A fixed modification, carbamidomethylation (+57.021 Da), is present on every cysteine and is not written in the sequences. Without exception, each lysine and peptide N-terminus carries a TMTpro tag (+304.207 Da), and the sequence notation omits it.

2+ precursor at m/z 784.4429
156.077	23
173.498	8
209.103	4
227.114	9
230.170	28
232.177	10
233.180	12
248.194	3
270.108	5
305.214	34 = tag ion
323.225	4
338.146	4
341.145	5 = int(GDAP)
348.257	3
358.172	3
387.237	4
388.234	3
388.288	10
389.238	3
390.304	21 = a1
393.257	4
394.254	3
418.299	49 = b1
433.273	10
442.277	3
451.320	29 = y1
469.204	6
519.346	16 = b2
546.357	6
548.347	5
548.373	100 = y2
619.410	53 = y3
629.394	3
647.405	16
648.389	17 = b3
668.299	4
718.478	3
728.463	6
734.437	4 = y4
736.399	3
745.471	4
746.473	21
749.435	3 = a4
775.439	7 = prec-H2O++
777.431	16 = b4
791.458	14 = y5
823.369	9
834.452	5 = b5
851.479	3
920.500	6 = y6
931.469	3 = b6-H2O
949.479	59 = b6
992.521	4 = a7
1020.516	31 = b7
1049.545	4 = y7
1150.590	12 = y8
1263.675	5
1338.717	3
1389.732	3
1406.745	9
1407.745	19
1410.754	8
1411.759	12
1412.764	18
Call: LTEEGDAPK
P(correct): 99%
Close rivals: none found
Calculated mass: 1566.8750 Da | Error: -2.4 ppm | Explained intensity: 61% | Bonds covered: 8 of 8 | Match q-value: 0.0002 | Protein: A-kinase anchor protein 12 (Akap12, Q5QD51) | Taxon: Rattus norvegicus | Order taken from the database: none

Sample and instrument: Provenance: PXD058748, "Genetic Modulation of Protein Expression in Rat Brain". The biological source of the sample is Rattus norvegicus. Recorded for this sample: material: whole brain. Protease used: trypsin. Instrument: Orbitrap Fusion; fragmentation: HCD.